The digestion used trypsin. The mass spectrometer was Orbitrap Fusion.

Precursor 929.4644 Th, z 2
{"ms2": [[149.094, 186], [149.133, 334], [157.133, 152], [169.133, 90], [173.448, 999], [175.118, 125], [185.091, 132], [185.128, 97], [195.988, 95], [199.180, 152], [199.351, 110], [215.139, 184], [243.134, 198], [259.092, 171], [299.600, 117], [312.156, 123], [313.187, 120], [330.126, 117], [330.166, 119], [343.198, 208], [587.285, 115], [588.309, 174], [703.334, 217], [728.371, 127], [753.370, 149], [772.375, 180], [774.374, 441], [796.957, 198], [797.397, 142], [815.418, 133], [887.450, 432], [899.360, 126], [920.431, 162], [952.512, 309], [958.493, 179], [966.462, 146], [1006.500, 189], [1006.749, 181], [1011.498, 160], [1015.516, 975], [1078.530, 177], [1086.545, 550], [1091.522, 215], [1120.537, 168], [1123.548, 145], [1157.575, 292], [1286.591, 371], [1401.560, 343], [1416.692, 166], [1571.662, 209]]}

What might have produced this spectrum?
* LSEIEEAAGAIADEANVR | confident

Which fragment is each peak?
1015.516 -> y10; 1086.545 -> y11; 774.374 -> y7; 887.450 -> y8; 1157.575 -> y12; 703.334 -> y6; 772.375 -> b7; 958.493 -> y9; 588.309 -> y5; 175.118 -> y1; 312.156 -> b3-H2O; 313.187 -> int AGAI; 330.166 -> b3

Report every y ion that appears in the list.
y1, y5, y6, y7, y8, y9, y10, y11 and y12.